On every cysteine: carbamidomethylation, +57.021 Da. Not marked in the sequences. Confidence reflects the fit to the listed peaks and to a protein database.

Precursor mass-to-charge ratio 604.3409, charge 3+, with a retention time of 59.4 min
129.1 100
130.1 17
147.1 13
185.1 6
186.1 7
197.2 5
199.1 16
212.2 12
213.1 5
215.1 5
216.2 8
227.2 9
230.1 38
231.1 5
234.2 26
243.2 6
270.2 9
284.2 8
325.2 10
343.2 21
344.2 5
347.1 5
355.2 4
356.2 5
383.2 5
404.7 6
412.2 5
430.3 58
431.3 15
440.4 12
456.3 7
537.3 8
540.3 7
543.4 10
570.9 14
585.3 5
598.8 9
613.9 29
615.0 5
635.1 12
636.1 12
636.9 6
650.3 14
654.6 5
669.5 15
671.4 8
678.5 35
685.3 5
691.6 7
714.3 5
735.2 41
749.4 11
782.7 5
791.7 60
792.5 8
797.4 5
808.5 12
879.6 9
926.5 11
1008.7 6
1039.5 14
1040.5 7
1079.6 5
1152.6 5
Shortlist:
- TKLIEFAEAHQIPVSK (99%)
Mods: none
Elemental formula: C83H135N21O24
Matched intensity: 69%
Bond coverage: 13 of 15
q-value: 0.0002
Source protein: Argininosuccinate synthase (argG, A0A7Y7UQN2)
Protein positions: 158-173
Precursor neutral mass: 1810.001 Da
Residues the ladder does not order: T1-K2, P13-V14
Explained peaks: 129.1: y1-H2O, 791.7: y14(2+), 430.3: y4, 735.2: y13(2+), 230.1: b2, 678.5: y12(2+), 613.9: y11(2+), 234.2: y2, 343.2: b3, 669.5: y12-H2O(2+), 431.3: y4 M+1, 570.9: b10(2+) or y15(3+), 147.1: y1, 635.1: b11(2+), 440.4: y8(2+), 212.2: b2-H2O, 808.5: y7, 325.2: b3-H2O, 543.4: y5, 879.6: y8, 216.2: y2-H2O, 671.4: y6, 691.6: b12(2+), 540.3: y10(2+), 456.3: b4, 1008.7: y9, 1079.6: y10, 412.2: y4-H2O, 585.3: b5

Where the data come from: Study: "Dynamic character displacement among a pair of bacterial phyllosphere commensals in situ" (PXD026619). The study covers Rhizobium sp. Leaf68 and Sphingomonas sp. Leaf257. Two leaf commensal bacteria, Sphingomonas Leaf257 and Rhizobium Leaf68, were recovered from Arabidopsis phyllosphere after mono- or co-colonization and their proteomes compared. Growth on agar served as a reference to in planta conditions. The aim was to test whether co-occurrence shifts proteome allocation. The protein sample was treated with trypsin for digestion. The instrument in this experiment was Orbitrap Fusion; ions were fragmented by HCD. Expect fragment mass errors of up to 0.5 m/z.